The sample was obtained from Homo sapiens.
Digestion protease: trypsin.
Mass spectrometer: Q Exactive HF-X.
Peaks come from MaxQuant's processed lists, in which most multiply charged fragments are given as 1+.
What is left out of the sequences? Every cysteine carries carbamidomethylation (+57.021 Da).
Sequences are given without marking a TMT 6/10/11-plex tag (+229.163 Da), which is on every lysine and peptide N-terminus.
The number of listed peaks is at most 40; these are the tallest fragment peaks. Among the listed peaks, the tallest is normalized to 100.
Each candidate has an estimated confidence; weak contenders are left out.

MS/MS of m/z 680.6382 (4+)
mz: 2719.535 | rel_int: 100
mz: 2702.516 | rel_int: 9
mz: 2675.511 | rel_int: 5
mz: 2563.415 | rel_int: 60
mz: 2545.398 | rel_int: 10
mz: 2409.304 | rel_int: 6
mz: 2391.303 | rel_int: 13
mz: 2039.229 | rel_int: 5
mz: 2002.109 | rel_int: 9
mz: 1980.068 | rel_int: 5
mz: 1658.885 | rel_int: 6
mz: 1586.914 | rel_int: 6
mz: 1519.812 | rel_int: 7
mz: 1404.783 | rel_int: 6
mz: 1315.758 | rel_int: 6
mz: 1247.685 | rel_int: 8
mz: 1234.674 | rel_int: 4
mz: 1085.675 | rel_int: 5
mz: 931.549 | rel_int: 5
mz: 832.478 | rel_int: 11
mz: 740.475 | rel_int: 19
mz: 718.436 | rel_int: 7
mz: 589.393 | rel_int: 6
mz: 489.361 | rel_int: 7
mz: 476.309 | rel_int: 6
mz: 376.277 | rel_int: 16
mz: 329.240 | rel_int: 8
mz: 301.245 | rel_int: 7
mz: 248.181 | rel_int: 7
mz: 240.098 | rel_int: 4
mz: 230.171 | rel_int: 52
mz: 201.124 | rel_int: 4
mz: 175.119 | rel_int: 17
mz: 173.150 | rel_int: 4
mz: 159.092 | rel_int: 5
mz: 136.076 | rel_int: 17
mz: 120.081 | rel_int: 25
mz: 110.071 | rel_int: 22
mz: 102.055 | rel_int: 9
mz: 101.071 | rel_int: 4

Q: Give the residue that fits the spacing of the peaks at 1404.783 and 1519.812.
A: Between the peaks lies a gap of 115.029, matching aspartate (D), for which the residue mass is 115.027.

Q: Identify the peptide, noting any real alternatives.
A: VFLENVIRDAVTYTEHAKR [99%]

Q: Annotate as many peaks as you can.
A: y1 = 175.119; y4 = 740.475; y8 = 1234.674; y10 = 1404.783; y11 = 1519.812; y15 = 2002.109; y18 = 2391.303; b1 = 329.240; b2 = 476.309; b3 = 589.393; b4 = 718.436; b5 = 832.478; b6 = 931.549; b9 = 1315.758; b12 = 1586.914; b15 = 1980.068; y12-NH3 = 1658.885; a1 = 301.245; prec = 2719.535; VT internal = 201.124; imm(E) = 102.055; imm(H) = 110.071; imm(F) = 120.081; imm(Y) = 136.076; whole tag = 230.171

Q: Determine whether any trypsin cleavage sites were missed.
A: Total missed: 2 (after R8 and K18).

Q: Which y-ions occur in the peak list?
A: y1, y4, y8, y10, y11, y15 and y18.

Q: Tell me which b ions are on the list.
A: b1, b2, b3, b4, b5, b6, b9, b12 and b15.